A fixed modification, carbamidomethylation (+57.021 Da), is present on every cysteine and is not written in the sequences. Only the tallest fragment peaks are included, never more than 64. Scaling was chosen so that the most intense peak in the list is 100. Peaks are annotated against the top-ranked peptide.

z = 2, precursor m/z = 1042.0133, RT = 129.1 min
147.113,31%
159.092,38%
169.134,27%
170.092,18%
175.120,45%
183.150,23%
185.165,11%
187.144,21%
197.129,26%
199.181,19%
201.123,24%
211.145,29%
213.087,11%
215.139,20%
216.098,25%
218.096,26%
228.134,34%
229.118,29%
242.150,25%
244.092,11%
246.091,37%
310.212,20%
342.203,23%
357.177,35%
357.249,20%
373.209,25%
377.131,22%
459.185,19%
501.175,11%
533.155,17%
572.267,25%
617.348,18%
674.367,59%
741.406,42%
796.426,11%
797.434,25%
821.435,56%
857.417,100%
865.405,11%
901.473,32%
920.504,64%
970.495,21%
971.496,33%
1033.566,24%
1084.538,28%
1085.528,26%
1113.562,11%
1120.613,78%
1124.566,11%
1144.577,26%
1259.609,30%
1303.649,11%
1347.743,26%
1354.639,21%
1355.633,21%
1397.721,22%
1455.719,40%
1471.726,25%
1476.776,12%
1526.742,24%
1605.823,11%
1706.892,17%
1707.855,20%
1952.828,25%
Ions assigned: y1+ (175.120); a2+ (218.096); b2+ (246.091); internal ENL (357.177); b3+ (377.131); y5+ (617.348); y6+ (674.367); y7+ (821.435); y8+ (920.504); y10+ (1120.613); y12+ (1347.743); y13+ (1476.776); y14+ (1605.823); y15+ (1706.892)
Proposed sequence: NMMTEENLSIVFGPTLMR (confidence 0.90)
Mods: none
Calculated monoisotopic mass: 2081.9948 Da
Mass error: +8.3 ppm
Intensity explained: 29%
Cleavages seen: 11 of 17
Protein match: Beta-chimaerin (NEMVEDRAFT_v1g101727, A7S254)
Location: 406-423
Observed mass: 2082.012 Da
Order not shown by the fragments: N1-M2, N7-L8, S9-I10, P14-M17

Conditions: Taxonomy: Nematostella vectensis. The sample was digested using trypsin. Tandem mass spectra were obtained on Q Exactive by means of HCD fragmentation.